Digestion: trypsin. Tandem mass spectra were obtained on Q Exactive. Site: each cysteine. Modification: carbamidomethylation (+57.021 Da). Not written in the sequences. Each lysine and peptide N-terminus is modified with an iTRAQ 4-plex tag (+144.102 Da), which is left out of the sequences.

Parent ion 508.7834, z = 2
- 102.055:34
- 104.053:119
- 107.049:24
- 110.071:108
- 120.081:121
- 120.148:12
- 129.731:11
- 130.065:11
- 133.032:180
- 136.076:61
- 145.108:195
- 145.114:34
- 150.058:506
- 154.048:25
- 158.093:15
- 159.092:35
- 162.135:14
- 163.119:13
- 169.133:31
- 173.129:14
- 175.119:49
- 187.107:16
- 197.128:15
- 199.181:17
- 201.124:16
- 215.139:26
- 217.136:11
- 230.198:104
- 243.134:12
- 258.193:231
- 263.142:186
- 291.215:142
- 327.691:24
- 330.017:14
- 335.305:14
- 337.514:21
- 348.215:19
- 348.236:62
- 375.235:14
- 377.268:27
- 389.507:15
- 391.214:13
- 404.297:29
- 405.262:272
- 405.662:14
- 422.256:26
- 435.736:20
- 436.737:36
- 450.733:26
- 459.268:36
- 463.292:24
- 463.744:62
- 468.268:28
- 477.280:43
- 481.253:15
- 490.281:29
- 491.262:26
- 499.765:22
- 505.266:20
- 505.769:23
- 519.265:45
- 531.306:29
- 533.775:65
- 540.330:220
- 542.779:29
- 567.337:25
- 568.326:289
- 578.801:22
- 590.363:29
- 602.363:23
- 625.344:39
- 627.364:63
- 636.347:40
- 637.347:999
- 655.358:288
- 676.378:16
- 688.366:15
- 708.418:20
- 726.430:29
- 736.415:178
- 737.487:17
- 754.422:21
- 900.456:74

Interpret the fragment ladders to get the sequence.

With a charge of 2+, the precursor at m/z 508.7834 amounts to 1015.552 Da as a neutral molecule.

Start at 1.007 (a proton) and follow the b series from the N-terminus:
b1 258.193: +257.186 = L/I with the terminal +144.10
b2 405.262: +147.069 = F
b3 568.326: +163.064 = Y
b4 655.358: +87.032 = S
b5 754.422: +99.064 = V
Delta mass, final b ion to full peptide (MH+ minus water): 244.13 = tentatively F + P, or L/I + M, order unknown

Result: LFYSV{244.13}, incomplete where a mass is shown. Leu and Ile weigh the same, so both are written L.

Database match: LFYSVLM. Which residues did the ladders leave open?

244.13 = LM (calculated 244.125)
Whole peptide: calculated 1015.553 Da, measured 1015.552.

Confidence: 95%
Assignments:
y1 150.058
y2 263.142
b1 258.193
b2 405.262
b3 568.326
b4 655.358
b5 754.422
b4-H2O 637.347
b5-H2O 736.415
a1 230.198
a2 377.268
a3 540.330
a4 627.364
a5 726.430
int SV 187.107
M immonium 104.053
F immonium 120.081
Y immonium 136.076
whole tag 145.108